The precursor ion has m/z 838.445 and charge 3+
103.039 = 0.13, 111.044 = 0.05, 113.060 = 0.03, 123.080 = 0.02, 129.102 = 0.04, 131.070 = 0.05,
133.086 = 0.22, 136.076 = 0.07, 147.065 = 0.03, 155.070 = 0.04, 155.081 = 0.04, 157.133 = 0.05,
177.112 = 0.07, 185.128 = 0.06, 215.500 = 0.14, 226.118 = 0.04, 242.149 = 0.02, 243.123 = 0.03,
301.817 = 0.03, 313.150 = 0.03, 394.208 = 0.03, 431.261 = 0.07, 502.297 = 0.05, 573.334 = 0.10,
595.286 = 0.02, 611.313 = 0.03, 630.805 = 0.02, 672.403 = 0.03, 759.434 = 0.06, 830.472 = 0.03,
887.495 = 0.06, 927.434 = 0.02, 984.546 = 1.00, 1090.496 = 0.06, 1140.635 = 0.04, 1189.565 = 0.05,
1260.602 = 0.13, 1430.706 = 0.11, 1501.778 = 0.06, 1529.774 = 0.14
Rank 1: C(cam)LN(-nh3)GLRETYVALGVPGASVAAGVQK (moderate)
Fragment ions: 129.102: y1-H2O; 136.076: imm. Y; 155.081: int. PG; 157.133: int. AL-CO; 185.128: int. AL; 226.118: int. PGA; 242.149: int. ALG; 313.150: int. PGAS; 431.261: y4; 502.297: y5; 573.334: y6; 595.286: b10(2+); 630.805: b11(2+); 672.403: y7; 759.434: y8; 830.472: y9; 887.495: y10; 927.434: b8; 984.546: y11; 1090.496: b9; 1140.635: y13; 1189.565: b10; 1260.602: b11; 1430.706: b13; 1501.778: a14; 1529.774: b14

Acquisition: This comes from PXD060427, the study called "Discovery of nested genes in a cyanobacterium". The biological material was derived from Synechocystis sp. PCC 6803. The study combined ribosome profiling and deep proteomics to identify nested genes in the cyanobacterium Synechocystis sp. PCC 6803. FLAG-tagged proteins, including nested-gene products and their host-gene products, with sfGFP-FLAG as control, were expressed from a rhamnose-inducible plasmid and subjected to anti-FLAG co-immunoprecipitation in triplicate. Recorded for this sample: strain: PCC 6803 wild type; material: cells; genotype: wild type carrying rhamnose-inducible FLAG-tagged protein plasmid; medium: CD medium, high-density cultivation; time: 24 h after rhamnose induction; extract: anti-FLAG co-immunoprecipitation eluate. Digest: trypsin. Note that the instrument was Q Exactive HF. Multiply charged fragments may be listed at their singly charged m/z, since the data were charge-deconvoluted.